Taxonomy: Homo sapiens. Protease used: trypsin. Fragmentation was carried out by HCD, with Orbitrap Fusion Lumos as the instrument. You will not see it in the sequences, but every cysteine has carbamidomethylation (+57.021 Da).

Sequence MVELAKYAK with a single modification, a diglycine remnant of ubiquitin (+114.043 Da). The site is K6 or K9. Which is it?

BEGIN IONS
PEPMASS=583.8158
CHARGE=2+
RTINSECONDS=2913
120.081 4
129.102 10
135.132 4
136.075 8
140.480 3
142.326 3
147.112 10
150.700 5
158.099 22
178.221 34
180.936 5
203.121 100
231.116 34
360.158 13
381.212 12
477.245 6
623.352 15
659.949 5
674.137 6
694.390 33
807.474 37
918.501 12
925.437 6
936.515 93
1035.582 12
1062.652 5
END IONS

K6 bears the modification, and the peptide is MVELAK[GG]YAK. It is K6, and not K9, that fits y1 at 147.112 and y3 at 381.212.

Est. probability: 99%
Peak labels:
203.121,a2
936.515,y7
807.474,y6
231.116,b2
694.390,y5
623.352,y4
360.158,b3
381.212,y3
1035.582,y8
918.501,y7-H2O
147.112,y1
129.102,y1-H2O
136.075,Y immonium
477.245,int AK[GG]Y